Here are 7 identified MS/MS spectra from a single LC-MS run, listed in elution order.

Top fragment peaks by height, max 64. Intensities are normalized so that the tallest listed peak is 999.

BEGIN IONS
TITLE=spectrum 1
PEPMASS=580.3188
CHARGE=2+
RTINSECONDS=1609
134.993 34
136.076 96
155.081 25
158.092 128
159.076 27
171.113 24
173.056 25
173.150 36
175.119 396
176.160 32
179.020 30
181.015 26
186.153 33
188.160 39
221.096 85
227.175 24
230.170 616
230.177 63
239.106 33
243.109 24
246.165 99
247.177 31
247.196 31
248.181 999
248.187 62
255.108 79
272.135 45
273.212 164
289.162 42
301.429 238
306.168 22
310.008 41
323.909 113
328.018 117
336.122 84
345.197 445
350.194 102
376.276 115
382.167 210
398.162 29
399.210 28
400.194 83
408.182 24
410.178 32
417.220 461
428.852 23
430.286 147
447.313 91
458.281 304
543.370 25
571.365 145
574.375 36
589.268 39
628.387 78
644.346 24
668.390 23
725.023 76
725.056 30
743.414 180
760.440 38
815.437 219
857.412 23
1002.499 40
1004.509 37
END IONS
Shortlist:
- [TMT6plex]-DLIGDQNR - confident
Modified residues: a TMT 6/10/11-plex tag on the N-terminus; Neutral mass: 1158.623 Da; Residues the ladder does not order: none
Annotation: 230.170 cleaved tag; 417.220 y3+; 345.197 b1+; 175.119 y1+; 458.281 b2+; 815.437 y7+; 743.414 b5+; 430.286 a2+; 571.365 b3+; 158.092 y1-NH3+; 400.194 y3-NH3+; 628.387 b4+; 272.135 y2-NH3+; 289.162 y2+; 589.268 y5+; 399.210 y3-H2O+; 543.370 a3+

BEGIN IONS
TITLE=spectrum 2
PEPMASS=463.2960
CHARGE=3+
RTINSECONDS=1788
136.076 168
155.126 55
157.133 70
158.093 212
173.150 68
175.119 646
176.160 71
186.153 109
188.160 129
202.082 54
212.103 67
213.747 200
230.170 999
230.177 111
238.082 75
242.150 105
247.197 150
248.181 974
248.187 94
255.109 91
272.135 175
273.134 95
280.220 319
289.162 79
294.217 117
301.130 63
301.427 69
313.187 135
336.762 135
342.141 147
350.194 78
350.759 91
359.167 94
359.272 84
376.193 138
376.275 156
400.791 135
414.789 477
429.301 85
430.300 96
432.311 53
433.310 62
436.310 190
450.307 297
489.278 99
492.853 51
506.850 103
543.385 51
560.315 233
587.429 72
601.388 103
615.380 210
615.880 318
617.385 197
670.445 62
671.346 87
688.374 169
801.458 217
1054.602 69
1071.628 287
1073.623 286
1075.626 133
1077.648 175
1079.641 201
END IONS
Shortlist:
- [TMT6plex]-K[TMT6plex]LQALSNR - probable
Modified residues: a TMT 6/10/11-plex tag on the N-terminus and a TMT 6/10/11-plex tag on K1; Neutral mass: 1386.866 Da; Residues the ladder does not order: none
Annotation: 230.170 cleaved tag; 175.119 y1+; 414.789 b3++; 450.307 b4++; 560.315 y5+; 801.458 y7+; 158.093 y1-NH3+; 272.135 y2-NH3+; 688.374 y6+; 376.193 y3+; 313.187 LQA internal; 294.217 b1++; 506.850 b5++; 489.278 y4+; 359.167 y3-NH3+; 350.759 b2++; 671.346 y6-NH3+; 289.162 y2+; 587.429 b1+

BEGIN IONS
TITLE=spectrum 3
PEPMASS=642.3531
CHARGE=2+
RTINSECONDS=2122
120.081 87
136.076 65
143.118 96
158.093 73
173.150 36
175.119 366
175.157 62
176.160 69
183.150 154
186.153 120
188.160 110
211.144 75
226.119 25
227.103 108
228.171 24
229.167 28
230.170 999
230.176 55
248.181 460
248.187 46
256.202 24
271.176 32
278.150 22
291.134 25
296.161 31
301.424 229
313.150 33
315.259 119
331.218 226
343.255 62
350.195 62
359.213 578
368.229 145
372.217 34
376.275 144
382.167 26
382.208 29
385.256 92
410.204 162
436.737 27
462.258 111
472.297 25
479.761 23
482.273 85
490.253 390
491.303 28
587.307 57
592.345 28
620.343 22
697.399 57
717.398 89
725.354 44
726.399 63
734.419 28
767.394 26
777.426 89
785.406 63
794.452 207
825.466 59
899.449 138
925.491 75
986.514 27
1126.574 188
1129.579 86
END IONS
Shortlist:
- [TMT6plex]-EMPPTNPIR - confident
Modified residues: a TMT 6/10/11-plex tag on the N-terminus; Neutral mass: 1282.692 Da; Residues the ladder does not order: P4-T5, P7-I8
Annotation: 230.170 cleaved tag; 359.213 b1+; 490.253 b2+; 175.119 y1+; 331.218 a1+; 794.452 y7+; 410.204 PPTN internal; 368.229 y3-NH3+; 899.449 b6+; 462.258 a2+; 385.256 y3+; 777.426 y7-NH3+; 482.273 y4-NH3+; 925.491 y8+; 158.093 y1-NH3+; 785.406 b5+; 697.399 y6+; 587.307 b3+; 313.150 PTN internal; 271.176 y2-NH3+; 296.161 PPT internal; 767.394 b5-H2O+; 620.343 PPTNPI internal; 278.150 PPT-H2O internal

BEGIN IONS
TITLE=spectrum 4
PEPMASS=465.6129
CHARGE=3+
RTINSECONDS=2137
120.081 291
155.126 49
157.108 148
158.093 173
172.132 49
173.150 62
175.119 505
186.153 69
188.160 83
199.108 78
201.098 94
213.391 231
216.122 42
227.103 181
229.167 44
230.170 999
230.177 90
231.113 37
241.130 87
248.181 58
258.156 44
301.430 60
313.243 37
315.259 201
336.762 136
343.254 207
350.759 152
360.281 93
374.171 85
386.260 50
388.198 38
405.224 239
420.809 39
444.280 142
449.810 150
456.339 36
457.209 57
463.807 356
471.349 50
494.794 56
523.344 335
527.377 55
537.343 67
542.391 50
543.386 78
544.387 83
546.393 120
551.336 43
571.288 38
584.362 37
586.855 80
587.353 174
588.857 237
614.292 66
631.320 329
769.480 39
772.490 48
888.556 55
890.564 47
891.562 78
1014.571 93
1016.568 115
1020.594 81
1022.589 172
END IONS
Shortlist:
- [TMT6plex]-LK[TMT6plex]PEFM[Oxidation]R - probable
Modified residues: a TMT 6/10/11-plex tag on the N-terminus, a TMT 6/10/11-plex tag on K2 and oxidation on M6; Neutral mass: 1393.817 Da; Residues the ladder does not order: P3-E4
Annotation: 230.170 cleaved tag; 175.119 y1+; 463.807 b4++; 631.320 y5-CH4SO+; 120.081 imm(F); 405.224 y3-CH4SO+; 343.254 b1+; 315.259 a1+; 158.093 y1-NH3+; 350.759 b2++; 157.108 y1-H2O+; 444.280 precursor-CH4SO+++; 374.171 PEF internal; 537.343 b5++; 258.156 y2-CH4SO+; 584.362 K[TMT6plex]PE internal

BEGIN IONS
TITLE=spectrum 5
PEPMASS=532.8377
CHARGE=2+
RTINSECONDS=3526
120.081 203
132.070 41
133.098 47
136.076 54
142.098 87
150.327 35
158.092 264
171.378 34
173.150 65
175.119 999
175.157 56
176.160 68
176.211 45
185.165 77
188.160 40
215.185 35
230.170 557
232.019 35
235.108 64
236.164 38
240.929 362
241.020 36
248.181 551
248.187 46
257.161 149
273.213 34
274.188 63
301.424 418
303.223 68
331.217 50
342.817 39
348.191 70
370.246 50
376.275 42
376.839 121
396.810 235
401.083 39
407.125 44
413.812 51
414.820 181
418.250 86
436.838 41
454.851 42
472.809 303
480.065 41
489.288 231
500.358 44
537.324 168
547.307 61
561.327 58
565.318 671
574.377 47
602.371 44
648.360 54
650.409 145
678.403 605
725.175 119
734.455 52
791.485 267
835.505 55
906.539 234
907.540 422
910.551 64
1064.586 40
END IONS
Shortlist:
- [TMT6plex]-TSFLLVR - confident
Modified residues: a TMT 6/10/11-plex tag on the N-terminus; Neutral mass: 1063.661 Da; Residues the ladder does not order: none
Annotation: 175.119 y1+; 565.318 b3+; 678.403 b4+; 230.170 cleaved tag; 791.485 b5+; 158.092 y1-NH3+; 120.081 imm(F); 537.324 a3+; 257.161 y2-NH3+; 650.409 a4+; 418.250 b2+; 348.191 SFL internal; 303.223 a1+; 235.108 SF internal; 274.188 y2+; 547.307 b3-H2O+; 734.455 y6+; 370.246 y3-NH3+; 331.217 b1+; 500.358 y4+

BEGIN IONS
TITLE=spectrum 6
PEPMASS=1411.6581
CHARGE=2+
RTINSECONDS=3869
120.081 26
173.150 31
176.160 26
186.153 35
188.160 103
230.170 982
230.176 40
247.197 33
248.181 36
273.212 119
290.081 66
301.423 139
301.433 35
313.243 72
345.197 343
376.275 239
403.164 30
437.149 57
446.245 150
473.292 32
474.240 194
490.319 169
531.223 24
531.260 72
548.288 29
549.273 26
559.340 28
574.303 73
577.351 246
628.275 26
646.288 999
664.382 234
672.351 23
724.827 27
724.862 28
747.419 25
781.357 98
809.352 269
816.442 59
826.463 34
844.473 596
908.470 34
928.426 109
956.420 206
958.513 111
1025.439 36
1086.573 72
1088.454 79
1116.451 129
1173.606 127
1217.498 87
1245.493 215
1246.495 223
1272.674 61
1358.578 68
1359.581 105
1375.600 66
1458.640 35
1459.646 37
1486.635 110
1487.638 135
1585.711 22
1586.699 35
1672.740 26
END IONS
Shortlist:
- [TMT6plex]-DEGDYFC[Carbamidomethyl]ELQVSGANPM[Oxidation]SSNK[TMT6plex] - confident
Modified residues: a TMT 6/10/11-plex tag on the N-terminus, carbamidomethylation on C7, oxidation on M17 and a TMT 6/10/11-plex tag on K21; Neutral mass: 2821.302 Da; Residues the ladder does not order: G13-N15, P16-M17
Annotation: 646.288 b4+; 230.170 cleaved tag; 844.473 y6-CH4SO+; 345.197 b1+; 809.352 b5+; 577.351 y3+; 376.275 y1+; 664.382 y4+; 1246.495 b8+ 13C; 1245.493 b8+; 956.420 b6+; 474.240 b2+; 490.319 y2+; 446.245 a2+; 1487.638 b10+ 13C; 1116.451 b7+; 1173.606 y10-CH4SO+; 958.513 y7-CH4SO+; 1486.635 b10+; 928.426 a6+; 1359.581 b9+ 13C; 781.357 a5+; 1217.498 a8+; 1088.454 a7+; 531.260 b3+; 1086.573 y9-CH4SO+; 1358.578 b9+; 290.081 C[Carbamidomethyl]E internal; 1272.674 y11-CH4SO+; 437.149 FC[Carbamidomethyl]E internal; 1459.646 a10+ 13C; 1458.640 a10+; 908.470 y6+; 473.292 y2-NH3+; 403.164 C[Carbamidomethyl]EL internal; 559.340 y3-H2O+; 1672.740 b12+; 628.275 b4-H2O+; 120.081 imm(F); 747.419 y5-CH4SO+; 531.223 C[Carbamidomethyl]ELQ internal; 1585.711 b11+

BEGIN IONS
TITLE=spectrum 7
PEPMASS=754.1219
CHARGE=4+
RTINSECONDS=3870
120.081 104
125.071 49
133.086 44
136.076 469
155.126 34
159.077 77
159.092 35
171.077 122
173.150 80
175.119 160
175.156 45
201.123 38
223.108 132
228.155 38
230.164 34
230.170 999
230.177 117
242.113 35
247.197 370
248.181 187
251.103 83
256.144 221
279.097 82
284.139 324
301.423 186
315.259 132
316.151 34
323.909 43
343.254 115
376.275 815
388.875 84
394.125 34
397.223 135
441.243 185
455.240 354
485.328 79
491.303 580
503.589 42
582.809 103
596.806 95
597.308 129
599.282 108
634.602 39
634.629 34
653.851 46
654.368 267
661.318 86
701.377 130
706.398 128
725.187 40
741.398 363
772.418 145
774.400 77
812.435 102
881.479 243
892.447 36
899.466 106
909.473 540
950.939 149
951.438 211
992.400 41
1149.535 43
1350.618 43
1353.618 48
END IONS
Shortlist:
- [TMT6plex]-RDAEAHPWLSDYDDLTSASYDK[TMT6plex] - confident
Modified residues: a TMT 6/10/11-plex tag on the N-terminus and a TMT 6/10/11-plex tag on K22; Neutral mass: 3012.458 Da; Residues the ladder does not order: R1-E4, P7-W8, L9-D14, L15-T16
Annotation: 230.170 cleaved tag; 376.275 y1+; 491.303 y2+; 909.473 b6+; 136.076 imm(Y); 741.398 y4+; 455.240 b6++; 284.139 PW internal; 654.368 y3+; 881.479 a6+; 256.144 PW-CO internal; 951.438 b14++ 13C; 950.939 b14++; 772.418 b5+; 397.223 PWL internal; 223.108 SY-CO internal; 701.377 b4+; 597.308 b8++ 13C; 599.282 PWLSD internal; 899.466 y6+; 812.435 y5+; 596.806 b8++; 251.103 SY internal; 279.097 DY internal; 159.077 SA internal; 201.123 LS internal; 892.447 b6-NH3+; 159.092 imm(W); 394.125 DYD internal; 316.151 LSD internal

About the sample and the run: The specimen is from Mus musculus. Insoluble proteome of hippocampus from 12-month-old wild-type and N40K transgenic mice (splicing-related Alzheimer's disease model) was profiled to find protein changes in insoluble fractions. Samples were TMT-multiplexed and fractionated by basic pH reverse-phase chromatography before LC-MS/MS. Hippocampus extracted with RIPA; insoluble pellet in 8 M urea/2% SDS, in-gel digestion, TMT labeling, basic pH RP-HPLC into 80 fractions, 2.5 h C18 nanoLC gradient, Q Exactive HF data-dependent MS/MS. Sample conditions: run type: fraction series; material: hippocampus; time: 12 months of age; extract: RIPA-insoluble fraction (8 M urea, 2% SDS); tmt mix: wild type and N40K transgenic; fraction: 32. The peptides result from digestion with trypsin. Acquisition details: instrument Q Exactive HF, fragmentation HCD.